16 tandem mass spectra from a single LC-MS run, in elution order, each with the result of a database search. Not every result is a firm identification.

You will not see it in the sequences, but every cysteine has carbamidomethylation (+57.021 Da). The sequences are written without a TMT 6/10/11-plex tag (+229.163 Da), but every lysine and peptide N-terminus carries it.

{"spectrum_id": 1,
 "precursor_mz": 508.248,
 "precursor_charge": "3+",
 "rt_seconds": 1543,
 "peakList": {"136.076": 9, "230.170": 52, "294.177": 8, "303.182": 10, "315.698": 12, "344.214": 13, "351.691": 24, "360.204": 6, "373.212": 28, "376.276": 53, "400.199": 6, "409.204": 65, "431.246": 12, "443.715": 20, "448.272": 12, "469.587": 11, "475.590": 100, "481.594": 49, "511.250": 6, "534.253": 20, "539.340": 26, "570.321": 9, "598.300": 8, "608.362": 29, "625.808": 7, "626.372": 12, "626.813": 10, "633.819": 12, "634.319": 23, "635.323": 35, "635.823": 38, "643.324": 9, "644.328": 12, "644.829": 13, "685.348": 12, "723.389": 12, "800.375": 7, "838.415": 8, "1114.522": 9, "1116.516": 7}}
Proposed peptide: NSRDDS[Phospho]YK (confidence 99%)
Formula: C55[13C]8H102N15[15N]2O24P; Theoretical neutral mass: 1521.7230 Da; Cleavages seen: 7 of 7; Measured neutral mass: 1521.722 Da; Order not fixed by the main ion series: none
Matched peaks: {"136.076": "imm Y", "230.170": "tag ion", "294.177": "b3++", "344.214": "b1+", "351.691": "b4++", "376.276": "y1+", "400.199": "b5-H2O++", "409.204": "b5++", "431.246": "b2+", "443.715": "b6-H3PO4++", "475.590": "p-H3PO4+++", "539.340": "y2+", "570.321": "b3-NH3+", "608.362": "y3-H3PO4+", "685.348": "b4-NH3+", "723.389": "y4-H3PO4+", "800.375": "b5-NH3+", "838.415": "y5-H3PO4+"}

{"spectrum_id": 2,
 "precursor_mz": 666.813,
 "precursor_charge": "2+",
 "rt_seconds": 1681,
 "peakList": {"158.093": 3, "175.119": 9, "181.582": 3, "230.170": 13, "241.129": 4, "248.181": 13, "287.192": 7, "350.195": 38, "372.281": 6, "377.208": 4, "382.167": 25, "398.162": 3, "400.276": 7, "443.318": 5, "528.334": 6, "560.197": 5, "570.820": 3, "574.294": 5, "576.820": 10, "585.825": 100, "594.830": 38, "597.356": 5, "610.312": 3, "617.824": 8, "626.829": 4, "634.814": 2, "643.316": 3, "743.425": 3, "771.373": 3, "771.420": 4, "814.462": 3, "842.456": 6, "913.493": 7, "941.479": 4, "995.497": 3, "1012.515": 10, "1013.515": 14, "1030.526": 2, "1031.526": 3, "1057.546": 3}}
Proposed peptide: GLQS[Phospho]SSAAM[Oxidation]R (confidence 60%); else GLQSSS[Phospho]AAM[Oxidation]R (confidence 25%); else GLQSS[Phospho]SAAM[Oxidation]R (confidence 15%)
The doubt is over which residue is modified.
Measured neutral mass: 1331.611 Da
Matched peaks for the leading candidate: {"158.093": "y1-NH3+", "175.119": "y1+", "230.170": "tag ion", "287.192": "b1+", "372.281": "a2+", "400.276": "b2+", "528.334": "b3+", "574.294": "y6-CH4SO+", "597.356": "b4-H3PO4+", "617.824": "p-H3PO4++", "634.814": "p-CH4SO++", "771.420": "b6-H3PO4+", "842.456": "b7-H3PO4+", "913.493": "b8-H3PO4+"}

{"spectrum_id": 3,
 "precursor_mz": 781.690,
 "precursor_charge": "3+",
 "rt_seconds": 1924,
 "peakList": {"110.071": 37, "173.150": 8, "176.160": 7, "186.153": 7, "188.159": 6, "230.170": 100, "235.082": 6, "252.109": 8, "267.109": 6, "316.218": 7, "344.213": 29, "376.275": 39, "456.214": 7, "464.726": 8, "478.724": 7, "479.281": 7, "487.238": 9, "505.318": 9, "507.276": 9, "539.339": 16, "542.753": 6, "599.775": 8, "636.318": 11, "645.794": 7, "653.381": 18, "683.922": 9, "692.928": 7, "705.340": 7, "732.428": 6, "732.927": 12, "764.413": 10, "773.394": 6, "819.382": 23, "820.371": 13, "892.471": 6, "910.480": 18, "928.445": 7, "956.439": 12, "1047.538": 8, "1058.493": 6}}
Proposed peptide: NYES[Phospho]NHQNHEQNYK (confidence 99%)
Formula: C91[13C]8H146N27[15N]2O35P; Theoretical neutral mass: 2342.0483 Da; Cleavages seen: 8 of 13; Measured neutral mass: 2342.048 Da; Order not fixed by the main ion series: S4-N8, E10-Q11
Matched peaks: {"110.071": "imm H", "230.170": "tag ion", "252.109": "NH internal", "267.109": "HE internal", "316.218": "a1+", "344.213": "b1+", "376.275": "y1+", "478.724": "b6-H3PO4++", "479.281": "a2+", "507.276": "b2+", "539.339": "y2+", "542.753": "b7-H3PO4++", "599.775": "b8-H3PO4++", "636.318": "b3+", "653.381": "y3+", "705.340": "b4-H3PO4+", "764.413": "y4-NH3+", "819.382": "b5-H3PO4+", "892.471": "y5-H2O+", "910.480": "y5+", "956.439": "b6-H3PO4+", "1047.538": "y6+"}

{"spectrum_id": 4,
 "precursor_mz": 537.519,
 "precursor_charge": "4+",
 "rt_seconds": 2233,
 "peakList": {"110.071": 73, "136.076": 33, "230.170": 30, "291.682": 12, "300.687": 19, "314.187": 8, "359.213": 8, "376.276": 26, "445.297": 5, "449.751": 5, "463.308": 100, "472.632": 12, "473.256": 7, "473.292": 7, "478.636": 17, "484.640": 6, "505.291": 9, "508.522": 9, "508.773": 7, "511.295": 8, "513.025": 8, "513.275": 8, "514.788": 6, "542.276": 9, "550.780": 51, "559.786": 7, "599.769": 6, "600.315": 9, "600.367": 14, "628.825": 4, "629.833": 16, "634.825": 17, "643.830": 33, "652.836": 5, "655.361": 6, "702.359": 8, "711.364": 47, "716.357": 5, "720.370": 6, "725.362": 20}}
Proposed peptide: ENS[Phospho]LSRSDVSYHSK (confidence 70%); else ENSLS[Phospho]RSDVSYHSK (confidence 20%); else ENSLSRS[Phospho]DVSYHSK (confidence 5%)
The doubt is over which residue is modified.
Measured neutral mass: 2146.047 Da
Matched peaks for the leading candidate: {"110.071": "imm H", "136.076": "imm Y", "230.170": "tag ion", "291.682": "y3-H2O++", "300.687": "y3++", "359.213": "b1+", "376.276": "y1+", "445.297": "y2-H2O+", "449.751": "b6-H3PO4++", "463.308": "y2+", "473.256": "b2+", "513.025": "p-H3PO4++++", "513.275": "p-H3PO4++++ iso1", "542.276": "b3-H3PO4+", "550.780": "b8-H3PO4++", "599.769": "b8++", "600.315": "b9-H3PO4++", "600.367": "y3+", "643.830": "b10-H3PO4++", "655.361": "b4-H3PO4+", "716.357": "p+++", "725.362": "b11-H3PO4++"}

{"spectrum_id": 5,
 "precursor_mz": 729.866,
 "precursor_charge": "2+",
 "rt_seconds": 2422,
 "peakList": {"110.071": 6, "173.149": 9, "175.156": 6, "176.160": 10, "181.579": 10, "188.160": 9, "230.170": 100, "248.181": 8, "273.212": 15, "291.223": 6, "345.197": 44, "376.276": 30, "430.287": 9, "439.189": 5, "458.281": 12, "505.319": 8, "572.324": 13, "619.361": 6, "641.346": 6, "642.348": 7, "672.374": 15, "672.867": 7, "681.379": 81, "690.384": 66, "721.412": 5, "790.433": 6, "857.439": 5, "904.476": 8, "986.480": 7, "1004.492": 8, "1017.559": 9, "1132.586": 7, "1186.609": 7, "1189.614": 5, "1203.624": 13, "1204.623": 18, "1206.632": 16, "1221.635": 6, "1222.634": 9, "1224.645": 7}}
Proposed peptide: DLNS[Phospho]TNEK (confidence 75%); else DLNST[Phospho]NEK (confidence 20%)
The doubt is over which residue is modified.
Measured neutral mass: 1457.717 Da
Matched peaks for the leading candidate: {"230.170": "tag ion", "345.197": "b1+", "376.276": "y1+", "430.287": "a2+", "458.281": "b2+", "505.319": "y2+", "572.324": "b3+", "619.361": "y3+", "641.346": "b4-H3PO4+"}

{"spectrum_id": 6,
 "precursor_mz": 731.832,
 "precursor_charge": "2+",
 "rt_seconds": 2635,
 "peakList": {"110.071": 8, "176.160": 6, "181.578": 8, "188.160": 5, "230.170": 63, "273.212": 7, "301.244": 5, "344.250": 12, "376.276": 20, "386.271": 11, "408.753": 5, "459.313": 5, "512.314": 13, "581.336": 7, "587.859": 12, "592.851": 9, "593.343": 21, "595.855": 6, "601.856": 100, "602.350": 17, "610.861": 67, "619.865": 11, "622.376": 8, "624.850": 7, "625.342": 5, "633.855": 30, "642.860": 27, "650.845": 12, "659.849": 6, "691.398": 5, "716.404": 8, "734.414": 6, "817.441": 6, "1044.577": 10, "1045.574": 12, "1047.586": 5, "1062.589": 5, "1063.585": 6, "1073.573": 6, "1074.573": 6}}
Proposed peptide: RGS[Phospho]SY[Phospho]M[Oxidation]K (confidence 40%); else RGSS[Phospho]Y[Phospho]M[Oxidation]K (confidence 25%); else RGS[Phospho]S[Phospho]YM[Oxidation]K (confidence 25%)
The doubt is over which residue is modified.
Measured neutral mass: 1461.649 Da
Matched peaks for the leading candidate: {"230.170": "tag ion", "376.276": "y1+", "386.271": "b1+", "459.313": "y2-CH4SO+", "512.314": "b3-H3PO4+"}

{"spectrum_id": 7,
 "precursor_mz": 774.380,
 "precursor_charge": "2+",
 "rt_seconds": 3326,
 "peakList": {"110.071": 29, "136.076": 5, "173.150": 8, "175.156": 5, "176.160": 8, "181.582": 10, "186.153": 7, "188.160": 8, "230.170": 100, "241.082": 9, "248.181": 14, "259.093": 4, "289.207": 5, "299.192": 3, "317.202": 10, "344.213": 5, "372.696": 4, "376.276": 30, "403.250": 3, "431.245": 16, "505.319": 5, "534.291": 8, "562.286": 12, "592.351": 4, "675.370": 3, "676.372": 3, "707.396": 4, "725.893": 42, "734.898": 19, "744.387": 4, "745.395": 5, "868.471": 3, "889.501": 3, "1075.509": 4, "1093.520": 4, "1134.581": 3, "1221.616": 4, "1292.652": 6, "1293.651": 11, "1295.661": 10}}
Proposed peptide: SNMLS[Phospho]NSEK (confidence 98%)
Formula: C55[13C]8H109N14[15N]2O24PS; Theoretical neutral mass: 1546.7468 Da; Cleavages seen: 7 of 8; Measured neutral mass: 1546.745 Da; Order not fixed by the main ion series: S5-N6
Matched peaks: {"230.170": "tag ion", "289.207": "a1+", "317.202": "b1+", "376.276": "y1+", "403.250": "a2+", "431.245": "b2+", "505.319": "y2+", "534.291": "a3+", "562.286": "b3+", "592.351": "y3+", "675.370": "b4+", "744.387": "b5-H3PO4+"}

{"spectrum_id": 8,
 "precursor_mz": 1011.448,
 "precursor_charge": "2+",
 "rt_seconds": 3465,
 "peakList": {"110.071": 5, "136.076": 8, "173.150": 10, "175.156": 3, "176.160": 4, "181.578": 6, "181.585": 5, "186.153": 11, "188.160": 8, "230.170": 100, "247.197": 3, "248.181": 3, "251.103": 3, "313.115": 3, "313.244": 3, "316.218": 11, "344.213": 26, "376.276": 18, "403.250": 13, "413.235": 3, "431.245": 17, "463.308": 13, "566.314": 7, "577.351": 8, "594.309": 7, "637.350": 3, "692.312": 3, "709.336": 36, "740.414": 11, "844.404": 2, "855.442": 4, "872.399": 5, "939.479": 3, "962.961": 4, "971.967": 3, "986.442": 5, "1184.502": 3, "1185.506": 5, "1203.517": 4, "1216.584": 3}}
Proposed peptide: NSYDYNT[Phospho]DYNSK (confidence 99%)
Formula: C79[13C]8H127N18[15N]2O33P; Theoretical neutral mass: 2020.8821 Da; Cleavages seen: 11 of 11; Measured neutral mass: 2020.881 Da; Order not fixed by the main ion series: none
Matched peaks: {"136.076": "imm Y", "230.170": "tag ion", "251.103": "SY internal", "316.218": "a1+", "344.213": "b1+", "376.276": "y1+", "403.250": "a2+", "413.235": "b2-H2O+", "431.245": "b2+", "463.308": "y2+", "566.314": "a3+", "577.351": "y3+", "594.309": "b3+", "692.312": "b4-NH3+", "709.336": "b4+", "740.414": "y4+", "844.404": "a5+", "855.442": "y5+", "872.399": "b5+", "986.442": "b6+", "1184.502": "b8-H3PO4+"}

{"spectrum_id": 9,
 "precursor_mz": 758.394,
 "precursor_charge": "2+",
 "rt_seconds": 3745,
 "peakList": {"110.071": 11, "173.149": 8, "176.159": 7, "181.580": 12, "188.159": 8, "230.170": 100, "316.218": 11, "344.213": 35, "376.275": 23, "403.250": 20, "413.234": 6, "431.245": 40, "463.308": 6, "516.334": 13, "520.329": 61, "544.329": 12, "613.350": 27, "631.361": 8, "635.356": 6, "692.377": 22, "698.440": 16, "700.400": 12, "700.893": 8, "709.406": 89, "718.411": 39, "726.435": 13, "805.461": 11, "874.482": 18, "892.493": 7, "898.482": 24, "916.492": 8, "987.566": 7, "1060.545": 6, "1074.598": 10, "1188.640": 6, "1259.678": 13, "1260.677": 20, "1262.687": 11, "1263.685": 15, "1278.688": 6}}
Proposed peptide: NSLS[Phospho]IDNSK (confidence 99%)
Formula: C55[13C]8H109N14[15N]2O24P; Theoretical neutral mass: 1514.7747 Da; Cleavages seen: 7 of 8; Measured neutral mass: 1514.773 Da; Order not fixed by the main ion series: D6-N7
Matched peaks: {"230.170": "tag ion", "316.218": "a1+", "344.213": "b1+", "376.275": "y1+", "403.250": "a2+", "413.234": "b2-H2O+", "431.245": "b2+", "463.308": "y2+", "516.334": "a3+", "544.329": "b3+", "613.350": "b4-H3PO4+", "692.377": "y4+", "709.406": "p-H3PO4++", "726.435": "b5-H3PO4+", "805.461": "y5+", "874.482": "y6-H3PO4+", "987.566": "y7-H3PO4+", "1074.598": "y8-H3PO4+"}

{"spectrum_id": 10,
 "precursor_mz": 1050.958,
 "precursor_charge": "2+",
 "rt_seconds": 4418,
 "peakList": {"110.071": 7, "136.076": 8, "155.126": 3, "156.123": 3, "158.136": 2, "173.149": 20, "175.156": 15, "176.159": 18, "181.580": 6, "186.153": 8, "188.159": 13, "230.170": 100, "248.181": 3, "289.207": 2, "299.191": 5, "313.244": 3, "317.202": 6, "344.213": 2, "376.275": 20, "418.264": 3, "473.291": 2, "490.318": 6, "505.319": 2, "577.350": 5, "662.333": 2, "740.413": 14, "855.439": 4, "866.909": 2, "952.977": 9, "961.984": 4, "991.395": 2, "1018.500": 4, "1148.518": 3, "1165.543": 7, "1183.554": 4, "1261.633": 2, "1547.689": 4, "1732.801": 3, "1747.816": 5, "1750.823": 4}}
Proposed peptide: SFS[Phospho]ES[Phospho]RYDYSNK (confidence 70%); else S[Phospho]FSES[Phospho]RYDYSNK (confidence 15%); else S[Phospho]FS[Phospho]ESRYDYSNK (confidence 5%)
The doubt is over which residue is modified.
Measured neutral mass: 2099.901 Da
Matched peaks for the leading candidate: {"136.076": "imm Y", "230.170": "tag ion", "289.207": "a1+", "317.202": "b1+", "376.275": "y1+", "473.291": "y2-NH3+", "490.318": "y2+", "577.350": "y3+", "662.333": "b4-H3PO4+", "740.413": "y4+", "855.439": "y5+", "1018.500": "y6+"}

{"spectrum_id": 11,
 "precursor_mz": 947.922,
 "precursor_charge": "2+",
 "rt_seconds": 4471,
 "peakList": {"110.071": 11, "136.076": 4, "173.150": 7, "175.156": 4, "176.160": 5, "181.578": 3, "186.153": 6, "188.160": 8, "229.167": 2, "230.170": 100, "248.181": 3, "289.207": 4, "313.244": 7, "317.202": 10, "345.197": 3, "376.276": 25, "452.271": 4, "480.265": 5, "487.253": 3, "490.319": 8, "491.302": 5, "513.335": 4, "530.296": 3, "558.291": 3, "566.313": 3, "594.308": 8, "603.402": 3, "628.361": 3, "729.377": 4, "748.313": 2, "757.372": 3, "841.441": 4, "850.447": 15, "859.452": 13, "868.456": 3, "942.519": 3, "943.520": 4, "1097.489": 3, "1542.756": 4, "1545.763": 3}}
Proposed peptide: SYNYS[Phospho]S[Phospho]SNINK (confidence 45%); else SYNYS[Phospho]SS[Phospho]NINK (confidence 30%); else SYNYSS[Phospho]S[Phospho]NINK (confidence 25%)
The doubt is over which residue is modified.
Measured neutral mass: 1893.829 Da
Matched peaks for the leading candidate: {"136.076": "imm Y", "230.170": "tag ion", "289.207": "a1+", "317.202": "b1+", "376.276": "y1+", "452.271": "a2+", "480.265": "b2+", "490.319": "y2+", "566.313": "a3+", "594.308": "b3+", "603.402": "y3+", "729.377": "a4+", "757.372": "b4+"}

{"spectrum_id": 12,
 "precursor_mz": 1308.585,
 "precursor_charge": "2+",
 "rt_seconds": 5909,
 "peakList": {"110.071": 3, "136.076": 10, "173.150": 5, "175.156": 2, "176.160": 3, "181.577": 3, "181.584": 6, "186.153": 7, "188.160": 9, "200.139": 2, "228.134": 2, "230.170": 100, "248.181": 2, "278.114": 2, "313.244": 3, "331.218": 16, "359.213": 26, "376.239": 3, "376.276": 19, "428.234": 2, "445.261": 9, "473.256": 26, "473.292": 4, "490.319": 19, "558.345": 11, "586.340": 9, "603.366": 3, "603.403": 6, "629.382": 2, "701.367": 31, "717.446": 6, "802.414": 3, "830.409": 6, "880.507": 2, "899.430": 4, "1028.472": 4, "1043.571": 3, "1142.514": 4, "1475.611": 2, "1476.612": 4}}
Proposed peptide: ENLDES[Phospho]ENMSDYYNINK (confidence 85%); else ENLDESENMS[Phospho]DYYNINK (confidence 10%)
The doubt is over which residue is modified.
Formula: C102[13C]8H169N24[15N]2O43PS; Theoretical neutral mass: 2615.1504 Da; Cleavages seen: 11 of 16; Measured neutral mass: 2615.155 Da; Order not fixed by the main ion series: S6-D11
Matched peaks for the leading candidate: {"136.076": "imm Y", "200.139": "NL-CO internal", "228.134": "NL internal", "230.170": "tag ion", "278.114": "YN internal", "331.218": "a1+", "359.213": "b1+", "376.276": "y1+", "445.261": "a2+", "473.256": "b2+", "473.292": "y2-NH3+", "490.319": "y2+", "558.345": "a3+", "586.340": "b3+", "603.403": "y3+", "701.367": "b4+", "717.446": "y4+", "802.414": "a5+", "830.409": "b5+", "880.507": "y5+", "899.430": "b6-H3PO4+", "1028.472": "b7-H3PO4+", "1043.571": "y6+", "1142.514": "b8-H3PO4+", "1475.611": "b11-H3PO4+", "1476.612": "b11-H3PO4+ iso1"}

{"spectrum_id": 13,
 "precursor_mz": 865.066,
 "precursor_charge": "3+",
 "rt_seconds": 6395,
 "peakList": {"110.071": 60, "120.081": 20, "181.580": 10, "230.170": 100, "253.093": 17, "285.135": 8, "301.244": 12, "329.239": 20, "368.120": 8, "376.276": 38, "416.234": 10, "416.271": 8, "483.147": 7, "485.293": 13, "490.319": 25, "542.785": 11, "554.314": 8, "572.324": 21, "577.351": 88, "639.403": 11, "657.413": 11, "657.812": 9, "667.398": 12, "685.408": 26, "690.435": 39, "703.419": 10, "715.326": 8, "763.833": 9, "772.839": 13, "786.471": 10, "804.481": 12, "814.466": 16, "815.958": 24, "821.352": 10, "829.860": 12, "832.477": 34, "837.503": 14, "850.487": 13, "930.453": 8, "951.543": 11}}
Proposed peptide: VSS[Phospho]SLFHDDDDDNFISNK (confidence 50%); else VSSS[Phospho]LFHDDDDDNFISNK (confidence 50%)
The doubt is over which residue is modified.
Measured neutral mass: 2592.176 Da
Matched peaks for the leading candidate: {"110.071": "imm H", "120.081": "imm F", "230.170": "tag ion", "253.093": "HD internal", "285.135": "FH internal", "301.244": "a1+", "329.239": "b1+", "368.120": "S[Phospho]SL internal", "376.276": "y1+", "416.271": "b2+", "483.147": "HDDD internal", "485.293": "b3-H3PO4+", "490.319": "y2+", "542.785": "b8-H3PO4++", "572.324": "b4-H3PO4+", "577.351": "y3+", "657.812": "b10-H3PO4++", "685.408": "b5-H3PO4+", "690.435": "y4+", "715.326": "b11-H3PO4++", "772.839": "b12-H3PO4++", "829.860": "b13-H3PO4++", "832.477": "b6-H3PO4+", "837.503": "y5+", "930.453": "b6+", "951.543": "y6+"}

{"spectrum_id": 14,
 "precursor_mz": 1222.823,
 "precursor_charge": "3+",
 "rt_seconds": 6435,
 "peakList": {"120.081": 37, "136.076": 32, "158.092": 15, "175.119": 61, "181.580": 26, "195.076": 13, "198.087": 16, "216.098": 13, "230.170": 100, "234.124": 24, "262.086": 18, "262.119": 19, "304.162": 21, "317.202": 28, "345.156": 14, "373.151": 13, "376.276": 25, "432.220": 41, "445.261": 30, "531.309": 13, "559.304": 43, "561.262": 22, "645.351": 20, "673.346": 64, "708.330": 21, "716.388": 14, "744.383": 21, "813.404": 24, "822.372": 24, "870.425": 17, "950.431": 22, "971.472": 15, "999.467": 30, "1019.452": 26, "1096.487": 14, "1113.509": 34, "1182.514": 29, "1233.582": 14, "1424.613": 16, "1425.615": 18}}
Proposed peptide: SQNNAS[Phospho]GENFSQM[Oxidation]NFYNQYS[Phospho]GANFEQER (confidence 99%)
Formula: C145[13C]4H215N42[15N]O60P2S; Theoretical neutral mass: 3665.4395 Da; Cleavages seen: 12 of 27; Measured neutral mass: 3665.447 Da; Order not fixed by the main ion series: S6-S20, G21-A22
Matched peaks: {"120.081": "imm F", "136.076": "imm Y", "158.092": "y1-NH3+", "175.119": "y1+", "198.087": "SQ-H2O internal", "216.098": "SQ internal", "230.170": "tag ion", "234.124": "NF-CO internal", "262.086": "M[Oxidation]N internal", "262.119": "NF internal", "304.162": "y2+", "317.202": "b1+", "432.220": "y3+", "445.261": "b2+", "531.309": "a3+", "559.304": "b3+", "561.262": "y4+", "645.351": "a4+", "673.346": "b4+", "708.330": "y5+", "716.388": "a5+", "744.383": "b5+", "813.404": "b6-H3PO4+", "822.372": "y6+", "870.425": "b7-H3PO4+", "950.431": "y8+", "999.467": "b8-H3PO4+", "1019.452": "y9-H3PO4+", "1113.509": "b9-H3PO4+", "1182.514": "y10-H3PO4+", "1424.613": "y12-H3PO4+", "1425.615": "y12-H3PO4+ iso1"}

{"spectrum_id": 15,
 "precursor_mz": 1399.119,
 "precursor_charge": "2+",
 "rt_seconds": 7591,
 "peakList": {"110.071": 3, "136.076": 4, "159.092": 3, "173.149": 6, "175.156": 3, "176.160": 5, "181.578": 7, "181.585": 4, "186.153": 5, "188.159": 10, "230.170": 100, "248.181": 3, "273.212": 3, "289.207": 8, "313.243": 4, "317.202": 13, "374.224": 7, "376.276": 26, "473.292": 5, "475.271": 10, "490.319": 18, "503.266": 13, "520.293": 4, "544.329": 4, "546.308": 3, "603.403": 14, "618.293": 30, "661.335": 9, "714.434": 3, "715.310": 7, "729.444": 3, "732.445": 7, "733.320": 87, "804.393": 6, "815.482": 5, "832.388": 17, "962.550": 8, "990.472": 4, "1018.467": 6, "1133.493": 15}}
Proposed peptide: SGEDDVWDES[Phospho]LNDFM[Oxidation]ELNK (confidence 99%)
Formula: C111[13C]8H180N25[15N]2O46PS; Theoretical neutral mass: 2796.2243 Da; Cleavages seen: 12 of 18; Measured neutral mass: 2796.223 Da; Order not fixed by the main ion series: E9-M15
Matched peaks: {"159.092": "imm W", "230.170": "tag ion", "289.207": "a1+", "317.202": "b1+", "374.224": "b2+", "376.276": "y1+", "473.292": "y2-NH3+", "475.271": "a3+", "490.319": "y2+", "503.266": "b3+", "603.403": "y3+", "618.293": "b4+", "714.434": "y4-H2O+", "715.310": "b5-H2O+", "732.445": "y4+", "733.320": "b5+", "804.393": "a6+", "815.482": "y5-CH4SO+", "832.388": "b6+", "962.550": "y6-CH4SO+", "990.472": "a7+", "1018.467": "b7+", "1133.493": "b8+"}

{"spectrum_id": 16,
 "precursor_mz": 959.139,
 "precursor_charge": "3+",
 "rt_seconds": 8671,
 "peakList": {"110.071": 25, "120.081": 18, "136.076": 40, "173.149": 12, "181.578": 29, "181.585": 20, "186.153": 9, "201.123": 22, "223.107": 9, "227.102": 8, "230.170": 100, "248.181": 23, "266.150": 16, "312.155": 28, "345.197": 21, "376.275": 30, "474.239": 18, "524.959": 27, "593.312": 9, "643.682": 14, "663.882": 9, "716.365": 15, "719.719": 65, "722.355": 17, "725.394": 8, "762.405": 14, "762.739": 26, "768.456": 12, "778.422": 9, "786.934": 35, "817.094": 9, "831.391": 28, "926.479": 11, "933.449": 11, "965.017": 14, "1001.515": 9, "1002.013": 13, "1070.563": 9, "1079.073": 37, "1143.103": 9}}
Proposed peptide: DEIEDRLKDELNLDQYES[Phospho]I (confidence 70%); else DEIEDRLKDELNLDQY[Phospho]ESI (confidence 30%)
The doubt is over which residue is modified.
Measured neutral mass: 2874.395 Da
Matched peaks for the leading candidate: {"136.076": "imm Y", "201.123": "y2-H3PO4+", "230.170": "tag ion", "345.197": "b1+", "474.239": "b2+", "716.365": "b4+", "778.422": "b9-NH3++", "786.934": "b9++", "831.391": "b5+", "926.479": "p-H3PO4+++", "965.017": "b12++", "1070.563": "b14-NH3++", "1079.073": "b14++", "1143.103": "b15++"}

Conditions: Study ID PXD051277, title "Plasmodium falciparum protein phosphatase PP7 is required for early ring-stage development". The sample was prepared from Plasmodium falciparum 3D7. The sample: strain: 3D7 DiCre PP7-HA:loxP; material: schizonts (saponin-lysed parasite pellet); medium: RPMI 1640 with Albumax II in human erythrocytes; extract: SMOAC phosphopeptide enrichment, basic reversed-phase fractionation; tmt channels: vehicle (DMSO) vs rapamycin-induced PP7 disruption, 5 each; fraction: fraction 4. Protease used: trypsin. Setup: Orbitrap Eclipse, HCD.